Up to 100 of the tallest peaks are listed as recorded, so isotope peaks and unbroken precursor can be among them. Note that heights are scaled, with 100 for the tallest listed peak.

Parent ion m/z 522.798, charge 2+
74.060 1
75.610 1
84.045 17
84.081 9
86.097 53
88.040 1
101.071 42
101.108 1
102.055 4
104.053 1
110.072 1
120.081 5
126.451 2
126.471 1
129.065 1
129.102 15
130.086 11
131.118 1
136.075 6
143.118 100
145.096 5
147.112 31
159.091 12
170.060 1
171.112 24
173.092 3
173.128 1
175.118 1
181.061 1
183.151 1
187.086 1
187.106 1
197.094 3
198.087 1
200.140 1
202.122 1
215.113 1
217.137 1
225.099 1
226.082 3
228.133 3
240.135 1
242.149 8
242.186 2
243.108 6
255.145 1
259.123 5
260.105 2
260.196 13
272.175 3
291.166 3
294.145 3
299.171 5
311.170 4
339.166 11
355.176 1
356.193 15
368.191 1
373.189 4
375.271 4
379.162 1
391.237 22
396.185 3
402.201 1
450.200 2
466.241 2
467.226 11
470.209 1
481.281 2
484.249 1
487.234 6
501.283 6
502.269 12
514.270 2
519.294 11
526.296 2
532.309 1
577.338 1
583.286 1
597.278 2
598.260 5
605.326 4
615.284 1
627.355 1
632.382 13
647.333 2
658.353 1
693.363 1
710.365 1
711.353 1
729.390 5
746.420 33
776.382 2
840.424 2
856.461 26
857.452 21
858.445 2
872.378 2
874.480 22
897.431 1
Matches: {"GLQNLQMLK": "99%"}
Mods: none
Molecular formula: C45H81N13O13S
Monoisotopic mass: 1043.5798 Da
Intensity explained: 75%
Precursor neutral mass: 1043.581 Da
Annotation:
143.118: a2
86.097: immonium L/I
101.071: immonium Q
746.420: y6
147.112: y1
171.112: b2
391.237: y3
874.480: y7
857.452: y7-NH3
84.045: immonium Q-NH3
356.193: int LQN
129.102: y1-H2O
632.382: y5
260.196: y2
502.269: y4-NH3
130.086: y1-NH3
519.294: y4
84.081: immonium K-NH3
242.149: int LQ
501.283: y4-H2O
243.108: int QN
487.234: int NLQM
299.171: b3
729.390: y6-NH3
373.189: int LQM
228.133: int NL
396.185: b4-NH3
526.296: b5
242.186: y2-H2O
260.105: int QM
484.249: int QNLQ
104.053: immonium M
200.140: int NL-CO
101.108: immonium K
215.113: int QN-CO
Apparently also in the isolation window: KVVDYWEDIQSGK, charge 3, m/z 522.93; its peaks: y3 291.166, y5 532.309, b5 605.326, y6 647.333, y7 776.382

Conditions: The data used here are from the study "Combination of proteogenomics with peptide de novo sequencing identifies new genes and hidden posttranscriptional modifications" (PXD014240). The sample under study is from Sordaria macrospora. Experimental condition: strain: R19027 (wild type); genotype: wild type; genome: PRJNA391581; material: mycelium; time: 7 days; medium: BMM liquid medium; method: trypsin digestion, pH 8. Proteins were cut into peptides with trypsin.